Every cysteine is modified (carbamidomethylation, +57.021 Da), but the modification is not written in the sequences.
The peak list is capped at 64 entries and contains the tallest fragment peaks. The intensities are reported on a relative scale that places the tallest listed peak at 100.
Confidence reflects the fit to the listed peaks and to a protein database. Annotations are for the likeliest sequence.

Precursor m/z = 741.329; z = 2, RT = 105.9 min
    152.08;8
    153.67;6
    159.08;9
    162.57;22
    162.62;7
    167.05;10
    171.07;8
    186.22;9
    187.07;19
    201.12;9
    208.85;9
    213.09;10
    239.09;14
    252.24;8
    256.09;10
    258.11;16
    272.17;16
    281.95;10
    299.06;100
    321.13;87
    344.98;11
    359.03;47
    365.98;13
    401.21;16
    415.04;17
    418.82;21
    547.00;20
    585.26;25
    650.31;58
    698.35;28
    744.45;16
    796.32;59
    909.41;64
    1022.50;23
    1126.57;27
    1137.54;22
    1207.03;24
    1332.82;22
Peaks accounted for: 159.08 a2, 187.07 b2, 258.11 b3, 401.21 y3, 585.26 y5-H3PO4, 698.35 y6-H3PO4, 796.32 y6, 909.41 y7, 1022.50 y8, 1126.57 y10-H3PO4
Leading candidate: DAASDLLLDS(+79.97)PER, probability 99%
PTMs: phosphorylation on S10 | Elemental formula: C58H97N16O27P | Explained intensity: 32% | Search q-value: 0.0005 | Protein: Nipped-B protein (LOC113054368, A0A6P6KTU1) | Position in protein: 304-316

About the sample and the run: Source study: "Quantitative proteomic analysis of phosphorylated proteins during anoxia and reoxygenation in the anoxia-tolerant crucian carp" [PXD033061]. The analysed material came from Carassius carassius. Experimental condition: material: brain; extract: phosphopeptides (TiO2 enrichment). Digest: trypsin. Instrument: Q Exactive.